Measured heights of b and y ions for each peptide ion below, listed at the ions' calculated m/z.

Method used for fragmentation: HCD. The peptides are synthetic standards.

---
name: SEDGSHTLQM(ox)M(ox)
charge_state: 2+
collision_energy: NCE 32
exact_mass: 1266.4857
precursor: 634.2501
mz: [166.053, 217.082, 313.089, 332.109, 441.147, 613.221, 714.269, 827.353, 955.412, 1051.418]
intensity: [100, 31, 98, 7, 10, 13, 20, 20, 31, 8]
ion: ["y1", "b2", "y2", "b3", "y3", "b6", "b7", "b8", "b9", "y9"]

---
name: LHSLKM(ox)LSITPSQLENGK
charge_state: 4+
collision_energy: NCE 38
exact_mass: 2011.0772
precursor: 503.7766
mz: [147.113, 204.134, 251.150, 280.656, 318.177, 338.182, 420.244, 447.220, 451.266, 463.760, 520.302, 560.304, 570.826, 579.361, 688.362, 775.394, 781.416, 839.481, 926.513, 1039.597]
intensity: [40, 48, 100, 3, 54, 24, 11, 45, 8, 18, 9, 67, 9, 9, 14, 13, 4, 4, 9, 3]
ion: ["y1", "y2", "b2", "y5++", "y3", "b3", "b7++", "y4", "b4", "b8++", "b9++", "y5", "b10++", "b5", "y6", "y7", "y14++", "b7", "b8", "b9"]

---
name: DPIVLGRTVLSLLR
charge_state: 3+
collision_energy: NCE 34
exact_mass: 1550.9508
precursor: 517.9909
mz: [175.119, 213.087, 326.171, 401.287, 425.239, 488.319, 507.825, 564.367, 601.403, 613.901, 670.443, 700.472, 718.969, 801.519]
intensity: [5, 15, 15, 1, 5, 5, 26, 65, 6, 100, 46, 1, 2, 2]
ion: ["y1", "b2", "b3", "y3", "b4", "y4", "y9++", "y10++", "y5", "y11++", "y12++", "y6", "y13++", "y7"]

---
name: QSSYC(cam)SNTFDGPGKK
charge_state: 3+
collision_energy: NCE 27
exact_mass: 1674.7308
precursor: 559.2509
mz: [147.113, 216.098, 243.655, 303.130, 374.703, 425.227, 429.282, 466.193, 482.248, 486.303, 525.764, 601.330, 605.780, 626.224, 687.311, 713.256, 730.827, 748.399, 765.320, 774.343, 849.446, 963.489, 1050.521, 1210.552]
intensity: [5, 6, 19, 2, 6, 9, 5, 5, 6, 28, 43, 33, 100, 1, 34, 1, 35, 30, 3, 19, 16, 7, 6, 1]
ion: ["y1", "b2", "y5++", "b3", "y7++", "y8++", "y4", "b4", "y9++", "y5", "y10++", "y6", "y11++", "b5", "y12++", "b6", "y13++", "y7", "b14++", "y14++", "y8", "y9", "y10", "y11"]

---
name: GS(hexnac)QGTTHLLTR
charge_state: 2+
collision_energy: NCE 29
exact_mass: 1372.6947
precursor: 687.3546
mz: [175.119, 276.167, 389.251, 449.759, 502.335, 513.788, 639.394, 740.441, 841.489, 898.510]
intensity: [15, 49, 26, 46, 26, 61, 48, 71, 24, 100]
ion: ["y1", "y2", "y3", "y8++", "y4", "y9++", "y5", "y6", "y7", "y8"]

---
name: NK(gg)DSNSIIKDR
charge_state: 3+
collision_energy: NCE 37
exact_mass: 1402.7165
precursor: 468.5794
mz: [175.119, 266.166, 290.146, 322.708, 366.224, 418.241, 423.246, 466.762, 472.215, 524.275, 531.325, 559.247, 644.409, 673.290, 731.441, 760.322, 845.484, 873.406, 932.516, 1047.543]
intensity: [35, 5, 16, 2, 5, 51, 6, 12, 3, 16, 100, 2, 20, 2, 20, 4, 7, 2, 12, 7]
ion: ["y1", "y4++", "y2", "y5++", "y6++", "y3", "y7++", "y8++", "b3", "y9++", "y4", "b4", "y5", "b5", "y6", "b6", "y7", "b7", "y8", "y9"]

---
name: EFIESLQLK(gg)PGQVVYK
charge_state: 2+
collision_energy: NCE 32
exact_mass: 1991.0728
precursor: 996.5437
mz: [147.113, 277.118, 310.176, 390.202, 409.245, 508.313, 519.245, 606.277, 636.372, 693.393, 719.361, 737.425, 790.446, 847.420, 960.504, 1032.584, 1145.668, 1202.642, 1273.726, 1386.810, 1473.842, 1602.885]
intensity: [5, 26, 13, 9, 8, 5, 5, 4, 2, 5, 4, 3, 100, 4, 4, 26, 16, 3, 12, 6, 7, 5]
ion: ["y1", "b2", "y2", "b3", "y3", "y4", "b4", "b5", "y5", "y6", "b6", "y12++", "y7", "b7", "b8", "y8", "y9", "b9", "y10", "y11", "y12", "y13"]

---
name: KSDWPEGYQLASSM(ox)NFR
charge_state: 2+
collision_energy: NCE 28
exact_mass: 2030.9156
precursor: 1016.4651
mz: [175.119, 331.161, 517.241, 743.336, 757.330, 758.348, 828.367, 851.388, 941.451, 963.421, 1069.510, 1091.479, 1204.563, 1232.573, 1275.600, 1289.594, 1418.637, 1515.690, 1701.769]
intensity: [13, 20, 40, 13, 20, 33, 27, 40, 20, 13, 20, 7, 13, 7, 7, 20, 13, 100, 13]
ion: ["y1", "b3", "b4", "b6", "y6", "y13++", "y7", "y14++", "y8", "b8", "y9", "b9", "b10", "y10", "b11", "y11", "y12", "y13", "y14"]

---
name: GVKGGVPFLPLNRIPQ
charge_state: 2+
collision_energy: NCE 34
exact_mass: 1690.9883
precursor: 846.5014
mz: [147.076, 157.097, 244.129, 285.192, 342.214, 399.235, 498.303, 513.314, 595.356, 627.357, 668.398, 768.456, 837.494, 855.509, 950.578, 952.561, 1097.647, 1194.699, 1293.768, 1335.790, 1350.789, 1407.811, 1448.874]
intensity: [6, 2, 14, 2, 39, 11, 25, 2, 1, 2, 1, 3, 30, 3, 5, 2, 4, 100, 3, 1, 4, 13, 1]
ion: ["y1", "b2", "y2", "b3", "b4", "b5", "b6", "y4", "b7", "y5", "b13++", "y14++", "y7", "b9", "y8", "b10", "y9", "y10", "y11", "b13", "y12", "y13", "b14"]

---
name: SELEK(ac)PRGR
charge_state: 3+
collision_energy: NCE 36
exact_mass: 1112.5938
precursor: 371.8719
mz: [175.119, 217.082, 232.140, 243.151, 328.204, 392.725, 449.267, 485.294, 513.788]
intensity: [19, 33, 17, 29, 100, 65, 98, 18, 10]
ion: ["y1", "b2", "y2", "y4++", "y5++", "y6++", "y7++", "y4", "y8++"]

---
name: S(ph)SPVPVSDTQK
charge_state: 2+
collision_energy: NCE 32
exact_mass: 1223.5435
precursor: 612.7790
mz: [147.113, 275.171, 352.090, 376.219, 387.703, 485.764, 491.246, 578.278, 677.346, 774.399, 873.468, 970.520]
intensity: [3, 1, 2, 6, 16, 3, 2, 11, 4, 100, 27, 5]
ion: ["y1", "y2", "b3", "y3", "y7++", "y9++", "y4", "y5", "y6", "y7", "y8", "y9"]